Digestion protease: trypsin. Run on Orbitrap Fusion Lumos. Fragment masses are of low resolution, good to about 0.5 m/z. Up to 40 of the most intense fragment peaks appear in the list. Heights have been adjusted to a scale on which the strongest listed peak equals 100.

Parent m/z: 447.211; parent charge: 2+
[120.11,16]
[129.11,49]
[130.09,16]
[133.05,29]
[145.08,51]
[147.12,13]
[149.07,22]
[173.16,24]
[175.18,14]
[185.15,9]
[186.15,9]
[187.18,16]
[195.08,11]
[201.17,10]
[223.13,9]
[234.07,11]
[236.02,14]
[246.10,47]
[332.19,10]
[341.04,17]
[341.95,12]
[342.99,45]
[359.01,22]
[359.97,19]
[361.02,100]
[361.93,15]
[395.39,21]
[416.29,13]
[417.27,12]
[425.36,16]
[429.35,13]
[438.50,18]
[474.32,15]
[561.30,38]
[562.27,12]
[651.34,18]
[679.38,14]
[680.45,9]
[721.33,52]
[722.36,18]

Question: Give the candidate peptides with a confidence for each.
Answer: {"TAC[+57.0215]SLDAR": "99%"}

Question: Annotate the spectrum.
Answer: 175.18 (y1), 246.10 (y2), 361.02 (y3), 474.32 (y4), 561.30 (y5), 721.33 (y6), 173.16 (b2), 145.08 (a2), 438.50 (p-H2O^2), 361.93 (y3+i), 562.27 (y5+i), 722.36 (y6+i)